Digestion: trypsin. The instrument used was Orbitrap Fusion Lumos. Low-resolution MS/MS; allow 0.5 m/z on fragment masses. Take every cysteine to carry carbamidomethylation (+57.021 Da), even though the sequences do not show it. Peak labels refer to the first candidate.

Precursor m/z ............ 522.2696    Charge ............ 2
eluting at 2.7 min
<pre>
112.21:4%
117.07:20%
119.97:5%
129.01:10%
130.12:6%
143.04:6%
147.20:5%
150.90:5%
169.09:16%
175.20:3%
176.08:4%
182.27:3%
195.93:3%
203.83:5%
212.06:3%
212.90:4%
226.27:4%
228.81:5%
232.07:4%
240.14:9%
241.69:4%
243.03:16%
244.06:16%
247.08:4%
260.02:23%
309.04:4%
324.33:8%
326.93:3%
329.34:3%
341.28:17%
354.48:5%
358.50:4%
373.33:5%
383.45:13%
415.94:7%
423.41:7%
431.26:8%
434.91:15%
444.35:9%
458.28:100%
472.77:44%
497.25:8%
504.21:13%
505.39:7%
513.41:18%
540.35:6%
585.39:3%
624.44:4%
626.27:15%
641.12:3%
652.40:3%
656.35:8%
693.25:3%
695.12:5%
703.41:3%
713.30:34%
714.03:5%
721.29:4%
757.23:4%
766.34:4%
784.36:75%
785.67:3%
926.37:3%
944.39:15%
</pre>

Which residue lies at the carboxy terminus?
Lysine, K.

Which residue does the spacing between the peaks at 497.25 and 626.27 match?
The match is glutamate (E): gap 129.02, residue mass 129.04.

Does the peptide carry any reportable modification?
The answer is no.

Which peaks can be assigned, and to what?
y1-H2O 129.01 | a2 232.07 | b2-NH3 243.03 | y2 244.06 | b2 260.02 | y3 341.28 | y8++ 472.77 | y4 497.25 | parent-H2O++ 513.41 | y5 626.27 | y6 713.30 | y7-H2O 766.34 | y7 784.36 | y8-H2O 926.37 | y8 944.39

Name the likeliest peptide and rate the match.
VCASERPPK [0.99]

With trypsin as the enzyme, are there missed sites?
None present.

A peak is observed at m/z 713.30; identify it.
The signal at m/z 713.30 is annotated y6: the last 6 residues (SERPPK), charge 1+.

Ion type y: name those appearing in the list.
y2, y3, y4, y5, y6, y7 and y8.